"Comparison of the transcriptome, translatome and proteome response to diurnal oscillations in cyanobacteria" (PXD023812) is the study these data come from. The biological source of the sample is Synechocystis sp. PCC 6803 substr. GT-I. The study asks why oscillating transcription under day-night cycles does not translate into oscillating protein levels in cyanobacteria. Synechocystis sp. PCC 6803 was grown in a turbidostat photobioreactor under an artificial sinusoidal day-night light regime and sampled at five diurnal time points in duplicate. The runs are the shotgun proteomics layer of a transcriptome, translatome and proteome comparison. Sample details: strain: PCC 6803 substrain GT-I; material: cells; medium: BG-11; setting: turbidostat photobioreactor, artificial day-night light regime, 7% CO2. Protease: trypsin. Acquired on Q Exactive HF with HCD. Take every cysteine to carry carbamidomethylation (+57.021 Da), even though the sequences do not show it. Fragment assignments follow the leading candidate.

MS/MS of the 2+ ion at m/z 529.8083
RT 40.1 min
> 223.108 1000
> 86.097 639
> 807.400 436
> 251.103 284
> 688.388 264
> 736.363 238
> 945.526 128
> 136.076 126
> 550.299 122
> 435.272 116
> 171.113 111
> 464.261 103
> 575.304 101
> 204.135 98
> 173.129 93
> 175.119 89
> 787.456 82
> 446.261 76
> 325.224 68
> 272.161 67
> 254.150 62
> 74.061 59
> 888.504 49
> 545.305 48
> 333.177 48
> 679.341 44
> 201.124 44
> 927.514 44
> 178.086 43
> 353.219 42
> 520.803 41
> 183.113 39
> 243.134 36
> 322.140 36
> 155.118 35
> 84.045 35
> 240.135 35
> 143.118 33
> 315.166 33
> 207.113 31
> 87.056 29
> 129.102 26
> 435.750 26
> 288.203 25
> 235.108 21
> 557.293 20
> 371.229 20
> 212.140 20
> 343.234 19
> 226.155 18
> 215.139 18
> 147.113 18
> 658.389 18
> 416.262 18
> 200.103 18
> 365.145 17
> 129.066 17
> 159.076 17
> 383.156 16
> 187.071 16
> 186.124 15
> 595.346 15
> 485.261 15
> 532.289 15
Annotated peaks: {"147.113": "y1 +K", "204.135": "y2 +G", "333.177": "y3 +E", "446.261": "y4 +L", "575.304": "y5 +E", "688.388": "y6 +L", "787.456": "y7 +V", "888.504": "y8 +T", "945.526": "y9 +G", "171.113": "b2 +IG", "272.161": "b3 +T", "371.229": "b4 +V", "129.102": "y1-H2O", "186.124": "y2-H2O", "315.166": "y3-H2O", "557.293": "y5-H2O", "435.750": "y8-H2O^2", "927.514": "y9-H2O", "464.261": "y9-H2O^2", "254.150": "b3-H2O", "353.219": "b4-H2O", "595.346": "b6-H2O", "143.118": "a2", "343.234": "a4", "520.803": "p-H2O^2", "485.261": "int LELE", "74.061": "Imm-T", "84.045": "Imm-E-H2O", "86.097": "Imm-L/I"}
Peptide candidates:
  IGTVLELEGK: very high, 99%
Modifications: none | Molecular formula: C47H83N11O16 | Theoretical neutral mass: 1057.6019 Da | Backbone bonds with an ion: 9 of 9 | Protein match: Slr0013 protein (slr0013, Q55671) | Position in protein: 151-160 | Measured neutral mass: 1057.602 Da